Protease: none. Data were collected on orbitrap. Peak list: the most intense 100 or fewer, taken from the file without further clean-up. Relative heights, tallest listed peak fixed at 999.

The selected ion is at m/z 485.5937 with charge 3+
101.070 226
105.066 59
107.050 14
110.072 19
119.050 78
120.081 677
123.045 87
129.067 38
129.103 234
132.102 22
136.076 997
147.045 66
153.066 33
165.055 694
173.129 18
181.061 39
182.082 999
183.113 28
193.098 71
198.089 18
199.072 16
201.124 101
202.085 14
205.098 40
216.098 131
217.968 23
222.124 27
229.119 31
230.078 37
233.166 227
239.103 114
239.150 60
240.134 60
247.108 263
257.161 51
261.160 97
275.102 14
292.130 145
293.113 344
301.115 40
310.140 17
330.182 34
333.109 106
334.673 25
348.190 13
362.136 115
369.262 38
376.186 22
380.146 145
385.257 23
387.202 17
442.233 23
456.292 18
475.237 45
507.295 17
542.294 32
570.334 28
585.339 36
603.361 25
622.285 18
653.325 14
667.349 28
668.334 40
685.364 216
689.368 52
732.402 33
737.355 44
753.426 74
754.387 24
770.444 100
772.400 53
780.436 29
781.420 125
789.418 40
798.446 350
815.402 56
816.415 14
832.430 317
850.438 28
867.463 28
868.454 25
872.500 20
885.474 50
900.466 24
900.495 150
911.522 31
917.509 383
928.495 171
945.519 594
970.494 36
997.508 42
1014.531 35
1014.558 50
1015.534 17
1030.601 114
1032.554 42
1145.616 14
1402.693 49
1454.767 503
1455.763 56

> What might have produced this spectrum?
KQKANDIFISQY
Confidence in the match: firm, 99%
Alternatives: none

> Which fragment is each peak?
182.082 y1, 310.140 y2, 257.161 b2, 385.257 b3, 456.292 b4, 570.334 b5, 685.364 b6, 798.446 b7, 945.519 b8, 1145.616 b10, 292.130 y2-18, 293.113 y2-17, 380.146 y3-17, 239.150 b2-18, 240.134 b2-17, 667.349 b6-18, 668.334 b6-17, 334.673 b6-17^2, 780.436 b7-18, 781.420 b7-17, 928.495 b8-17, 1454.767 parent, 173.129 int. IS-28, 183.113 int. IS-18, 198.089 int. SQ-18, 201.124 int. IS, 216.098 int. SQ, 229.119 int. DI, 230.078 int. ND, 233.166 int. IF-28, 261.160 int. IF, 301.115 int. AND, 330.182 int. FIS-18, 348.190 int. FIS, 376.186 int. DIF, 101.070 immonium Q, 120.081 immonium F, 136.076 immonium Y, 1455.763 parent iso1

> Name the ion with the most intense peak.
Ion y1 is the peak at m/z 182.082: the last residue (Y), charge 1+.